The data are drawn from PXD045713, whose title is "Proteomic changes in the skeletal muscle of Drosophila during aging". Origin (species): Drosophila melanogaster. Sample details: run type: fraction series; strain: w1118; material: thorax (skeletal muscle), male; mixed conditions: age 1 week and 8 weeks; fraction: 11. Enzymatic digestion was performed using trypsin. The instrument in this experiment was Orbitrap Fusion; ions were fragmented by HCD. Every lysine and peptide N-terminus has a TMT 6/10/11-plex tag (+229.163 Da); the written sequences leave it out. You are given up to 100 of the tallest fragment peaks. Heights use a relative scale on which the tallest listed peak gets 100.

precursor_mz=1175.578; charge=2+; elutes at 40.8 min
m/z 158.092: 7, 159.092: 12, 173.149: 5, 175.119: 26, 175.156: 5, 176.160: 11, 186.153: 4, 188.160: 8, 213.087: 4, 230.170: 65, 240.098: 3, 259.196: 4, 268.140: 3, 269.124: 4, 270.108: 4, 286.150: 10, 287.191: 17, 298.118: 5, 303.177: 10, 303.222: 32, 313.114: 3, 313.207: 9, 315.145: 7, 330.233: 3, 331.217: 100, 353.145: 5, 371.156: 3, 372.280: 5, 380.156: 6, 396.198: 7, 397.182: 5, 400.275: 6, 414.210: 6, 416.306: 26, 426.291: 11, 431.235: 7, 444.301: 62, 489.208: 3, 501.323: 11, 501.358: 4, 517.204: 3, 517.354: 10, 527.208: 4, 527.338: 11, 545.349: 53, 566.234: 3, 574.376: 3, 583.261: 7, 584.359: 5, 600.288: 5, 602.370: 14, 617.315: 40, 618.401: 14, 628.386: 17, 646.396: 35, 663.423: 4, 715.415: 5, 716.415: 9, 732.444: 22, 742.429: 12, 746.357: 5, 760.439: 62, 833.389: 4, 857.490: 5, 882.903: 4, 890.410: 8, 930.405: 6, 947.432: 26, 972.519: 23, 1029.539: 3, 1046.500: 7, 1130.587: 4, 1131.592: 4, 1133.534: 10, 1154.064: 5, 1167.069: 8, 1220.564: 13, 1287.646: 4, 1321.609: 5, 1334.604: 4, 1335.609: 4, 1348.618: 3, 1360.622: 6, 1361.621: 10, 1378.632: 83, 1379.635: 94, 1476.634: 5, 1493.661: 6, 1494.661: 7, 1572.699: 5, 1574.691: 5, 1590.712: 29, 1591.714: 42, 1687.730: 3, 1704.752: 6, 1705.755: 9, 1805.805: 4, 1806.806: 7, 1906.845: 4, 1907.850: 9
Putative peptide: TITTNPDGTSSVGGSEWQQR
Certainty: 0.99
Could also be: none close
Modifications: only the fixed ones; Molecular formula: C95[13C]4H157N28[15N]O37; Cleavages seen: 19 of 19; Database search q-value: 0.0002; Source protein: Tiggrin (Tig, Q9VMD9); Precursor neutral mass: 2349.141 Da
Assigned peaks:
331.217 → b1
1379.635 → y13 iso1
1378.632 → y13
230.170 → cleaved tag
444.301 → b2
760.439 → b5
545.349 → b3
1591.714 → y15 iso1
617.315 → y4
646.396 → b4
303.222 → a1
1590.712 → y15
416.306 → a2
175.119 → y1
947.432 → y8
972.519 → b7
732.444 → a5
628.386 → b4-H2O
618.401 → a4
1220.564 → y11
742.429 → b5-H2O
159.092 → immonium W
426.291 → b2-H2O
527.338 → b3-H2O
1133.534 → y10
517.354 → a3
1361.621 → y13-H2O iso1
303.177 → y2
286.150 → y2-NH3
1907.850 → y18 iso1
1705.755 → y16 iso1
890.410 → y7
1167.069 → precursor-NH3^2
1046.500 → y9
431.235 → y3
1806.806 → y17 iso1
315.145 → int(WQ)
158.092 → y1-NH3
1494.661 → y14 iso1
1493.661 → y14
414.210 → y3-NH3
1360.622 → y13-H2O
1704.752 → y16
930.405 → y8-NH3
600.288 → y4-NH3
1476.634 → y14-NH3
1321.609 → y12
746.357 → y5
857.490 → b6
1572.699 → y15-H2O
833.389 → y6
1906.845 → y18
1131.592 → b9 iso1
1130.587 → b9
270.108 → int(PDG)
1805.805 → y17
213.087 → int(PD)
1029.539 → b8
371.156 → int(PDGT)
1687.730 → y16-NH3